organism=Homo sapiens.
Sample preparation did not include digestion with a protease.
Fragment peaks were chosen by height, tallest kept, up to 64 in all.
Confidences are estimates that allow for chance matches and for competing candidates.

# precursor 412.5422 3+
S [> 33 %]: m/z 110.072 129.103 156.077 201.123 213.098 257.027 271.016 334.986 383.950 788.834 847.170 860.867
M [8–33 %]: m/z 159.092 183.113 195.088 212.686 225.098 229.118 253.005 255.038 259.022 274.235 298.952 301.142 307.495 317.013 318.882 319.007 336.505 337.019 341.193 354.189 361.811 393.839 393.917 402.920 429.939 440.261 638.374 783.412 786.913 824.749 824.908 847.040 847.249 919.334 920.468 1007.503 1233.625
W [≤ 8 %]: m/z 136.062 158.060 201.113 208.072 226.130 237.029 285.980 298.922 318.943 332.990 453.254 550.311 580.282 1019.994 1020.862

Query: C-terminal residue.
H = histidine.

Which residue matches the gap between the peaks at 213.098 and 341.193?
The gap is 128.095, which matches lysine (K), residue mass 128.095.

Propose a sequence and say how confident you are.
DLSHGSAQVKGH
Estimated probability: 0.99

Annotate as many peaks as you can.
- a2, 201.123
- imm H, 110.072
- y2, 213.098
- y1, 156.077
- y9, 920.468
- y4, 440.261
- y3, 341.193
- y8, 783.412
- y2-18, 195.088
- y10, 1007.503
- y9^3, 307.495
- b2, 229.118
- y10^3, 336.505